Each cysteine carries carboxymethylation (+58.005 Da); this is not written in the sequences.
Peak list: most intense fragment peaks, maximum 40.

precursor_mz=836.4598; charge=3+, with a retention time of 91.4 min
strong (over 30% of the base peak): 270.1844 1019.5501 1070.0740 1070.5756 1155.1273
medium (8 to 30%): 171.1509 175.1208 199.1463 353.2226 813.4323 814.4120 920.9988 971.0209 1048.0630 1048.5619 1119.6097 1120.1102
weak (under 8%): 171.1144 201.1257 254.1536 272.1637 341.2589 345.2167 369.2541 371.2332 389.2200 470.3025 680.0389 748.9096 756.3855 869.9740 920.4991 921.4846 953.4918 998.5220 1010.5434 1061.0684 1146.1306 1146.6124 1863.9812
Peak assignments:
  175.1208 y1 +R
  389.2200 y3 +VD
  814.4120 y7
  748.9096 y12^2
  813.4323 y13^2 +E
  869.9740 y14^2 +L
  920.4991 y15^2 +T
  971.0209 y16^2 +T
  1019.5501 y17^2 +P
  1070.0740 y18^2 +T
  1119.6097 y19^2 +V
  1155.1273 y20^2 +A
  199.1463 b2 +VV
  270.1844 b3 +A
  369.2541 b4 +V
  470.3025 b5 +T
  953.4918 y8-NH3
  1010.5434 y17-H2O^2
  1061.0684 y18-H2O^2
  1146.1306 y20-H2O^2
  1146.6124 y20-NH3^2
  171.1509 a2
  341.2589 a4
  171.1144 internal-VA
  201.1257 internal-VT
  254.1536 internal-AVT-H2O
  272.1637 internal-AVT
  371.2332 internal-VAVT
  920.9988 y15^2 isotope
  1070.5756 y18^2 isotope
  1120.1102 y19^2 isotope
Peptide matches: {"VVAVTPTTLELNWLRPQAEVDR": "99%"}
Modifications: none | Mass error: +1.3 ppm | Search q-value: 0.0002 | Precursor neutral mass: 2506.358 Da

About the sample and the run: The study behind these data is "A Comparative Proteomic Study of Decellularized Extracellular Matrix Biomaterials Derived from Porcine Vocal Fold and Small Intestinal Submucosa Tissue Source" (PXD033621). Taxon: Sus scrofa. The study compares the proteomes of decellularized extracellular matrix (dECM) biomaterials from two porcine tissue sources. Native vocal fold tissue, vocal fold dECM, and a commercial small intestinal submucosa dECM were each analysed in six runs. Experimental condition: material: small intestinal submucosa; treatment: decellularized (commercial). Protein digestion was performed with trypsin. Spectrometer: Orbitrap Fusion.